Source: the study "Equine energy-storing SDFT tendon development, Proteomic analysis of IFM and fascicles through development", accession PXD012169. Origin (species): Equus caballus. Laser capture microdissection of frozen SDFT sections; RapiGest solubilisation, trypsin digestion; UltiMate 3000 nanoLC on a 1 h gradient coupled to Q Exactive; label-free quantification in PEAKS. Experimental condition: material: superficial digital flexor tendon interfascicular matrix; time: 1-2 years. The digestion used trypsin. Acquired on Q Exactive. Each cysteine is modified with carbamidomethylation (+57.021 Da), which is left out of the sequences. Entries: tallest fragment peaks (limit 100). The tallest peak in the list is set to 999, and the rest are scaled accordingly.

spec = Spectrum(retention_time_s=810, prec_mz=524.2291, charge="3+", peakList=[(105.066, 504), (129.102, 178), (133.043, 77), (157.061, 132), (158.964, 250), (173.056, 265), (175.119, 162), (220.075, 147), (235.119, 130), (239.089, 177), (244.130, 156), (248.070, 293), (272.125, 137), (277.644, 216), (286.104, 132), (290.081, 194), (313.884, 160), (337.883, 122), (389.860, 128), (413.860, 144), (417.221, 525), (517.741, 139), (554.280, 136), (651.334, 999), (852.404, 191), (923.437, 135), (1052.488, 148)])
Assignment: DGVSCEASNPHGNAR (confidence 99%)
Formula: C60H95N23O25S | Calculated monoisotopic mass: 1569.6590 Da | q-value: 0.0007 | Protein's organism: Equus caballus | Observed mass: 1569.665 Da | Order not fixed by the main ion series: D1-G2, S4-C5, S8-N9, G12-A14
Fragment ions:
  651.334 y6
  417.221 y4
  248.070 int(SC)
  173.056 b2
  277.644 y5^2
  290.081 int(CE)
  852.404 y8
  175.119 y1
  244.130 a3
  1052.488 y10
  220.075 int(SC-CO)
  517.741 y10-H2O^2
  272.125 b3
  554.280 y5
  923.437 y9
  235.119 int(PH)
  133.043 Imm-C(cam)